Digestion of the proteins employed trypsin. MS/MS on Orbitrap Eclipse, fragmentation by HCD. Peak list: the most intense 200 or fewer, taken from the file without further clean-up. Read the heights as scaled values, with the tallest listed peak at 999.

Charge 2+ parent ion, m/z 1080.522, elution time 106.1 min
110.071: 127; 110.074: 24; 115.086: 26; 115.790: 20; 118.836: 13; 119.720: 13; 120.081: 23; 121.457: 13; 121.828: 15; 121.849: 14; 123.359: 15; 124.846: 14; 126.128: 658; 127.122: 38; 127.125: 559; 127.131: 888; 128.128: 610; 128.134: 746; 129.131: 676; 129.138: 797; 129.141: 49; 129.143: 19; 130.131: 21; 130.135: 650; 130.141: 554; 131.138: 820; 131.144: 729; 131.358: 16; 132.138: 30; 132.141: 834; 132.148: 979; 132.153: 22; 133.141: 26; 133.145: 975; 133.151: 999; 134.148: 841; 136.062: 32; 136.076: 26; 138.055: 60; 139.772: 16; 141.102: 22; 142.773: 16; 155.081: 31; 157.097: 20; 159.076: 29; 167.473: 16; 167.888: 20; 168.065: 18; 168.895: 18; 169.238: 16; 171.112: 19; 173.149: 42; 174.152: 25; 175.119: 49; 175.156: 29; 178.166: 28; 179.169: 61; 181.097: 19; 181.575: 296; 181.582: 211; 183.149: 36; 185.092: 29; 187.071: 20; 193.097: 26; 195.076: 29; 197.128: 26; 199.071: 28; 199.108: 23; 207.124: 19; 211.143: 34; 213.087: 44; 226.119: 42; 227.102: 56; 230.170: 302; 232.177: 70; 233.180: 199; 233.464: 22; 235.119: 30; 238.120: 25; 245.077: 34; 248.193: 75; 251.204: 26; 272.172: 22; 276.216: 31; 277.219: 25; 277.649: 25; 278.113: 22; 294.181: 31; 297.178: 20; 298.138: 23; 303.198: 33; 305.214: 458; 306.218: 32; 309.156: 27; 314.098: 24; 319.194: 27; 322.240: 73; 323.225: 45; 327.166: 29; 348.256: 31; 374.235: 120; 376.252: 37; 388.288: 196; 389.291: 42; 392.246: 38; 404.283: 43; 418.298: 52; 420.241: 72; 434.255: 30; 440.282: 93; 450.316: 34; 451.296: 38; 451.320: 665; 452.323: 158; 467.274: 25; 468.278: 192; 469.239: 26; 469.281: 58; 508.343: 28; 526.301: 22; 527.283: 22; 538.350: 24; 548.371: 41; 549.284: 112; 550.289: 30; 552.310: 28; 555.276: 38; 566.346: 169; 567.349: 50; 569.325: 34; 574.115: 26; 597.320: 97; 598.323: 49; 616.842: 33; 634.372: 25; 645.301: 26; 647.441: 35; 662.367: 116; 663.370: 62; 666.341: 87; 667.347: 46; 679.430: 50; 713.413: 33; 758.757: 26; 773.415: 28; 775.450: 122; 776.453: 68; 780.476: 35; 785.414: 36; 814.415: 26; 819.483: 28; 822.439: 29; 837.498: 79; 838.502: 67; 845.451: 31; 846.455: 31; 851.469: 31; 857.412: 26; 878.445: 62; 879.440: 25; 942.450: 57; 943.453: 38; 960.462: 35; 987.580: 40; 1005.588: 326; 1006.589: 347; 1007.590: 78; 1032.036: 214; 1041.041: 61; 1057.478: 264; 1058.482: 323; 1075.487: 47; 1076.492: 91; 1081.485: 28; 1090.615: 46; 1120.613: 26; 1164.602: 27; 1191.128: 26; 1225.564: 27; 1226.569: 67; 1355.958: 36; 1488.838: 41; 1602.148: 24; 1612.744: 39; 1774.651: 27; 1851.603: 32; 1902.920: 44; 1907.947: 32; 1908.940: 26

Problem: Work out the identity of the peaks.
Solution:
120.08 → imm F
126.13 → tag reporter
127.12 → tag reporter
127.13 → tag reporter
127.13 → tag reporter
128.13 → tag reporter
128.13 → tag reporter
129.13 → tag reporter
129.14 → tag reporter
129.14 → tag reporter
129.14 → tag reporter
130.13 → tag reporter
130.14 → tag reporter
130.14 → tag reporter
131.14 → tag reporter
131.14 → tag reporter
132.14 → tag reporter
132.14 → tag reporter
132.15 → tag reporter
132.15 → tag reporter
133.14 → tag reporter
133.15 → tag reporter
133.15 → tag reporter
134.15 → tag reporter
136.08 → imm Y
226.12 → internal PAG
305.21 → whole tag
306.22 → whole tag 13C
327.17 → internal PAGT
440.28 → a1
451.32 → y1
452.32 → y1 13C
468.28 → b1
469.28 → b1 13C
555.28 → internal PAGTID
566.35 → y2
567.35 → y2 13C
569.33 → a2
597.32 → b2
598.32 → b2 13C
666.34 → b3-H3PO4
667.35 → b3-H3PO4 13C
679.43 → y3
780.48 → y4
819.48 → y5-H2O
837.50 → y5
838.50 → y5 13C
942.45 → b5-H3PO4
943.45 → b5-H3PO4 13C
987.58 → y7-H2O
1005.59 → y7
1006.59 → y7 13C
1007.59 → y7 13C2
1057.48 → b6-H3PO4
1058.48 → b6-H3PO4 13C
1120.61 → y8
1225.56 → b8-H3PO4

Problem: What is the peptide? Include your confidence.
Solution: [TMTpro]-YES[Phospho]FEDPAGTIDK[TMTpro] (99%)

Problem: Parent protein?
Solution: Neurobeachin-like protein 2 (Nbeal2, Q6ZQA0), residues 2129 to 2141.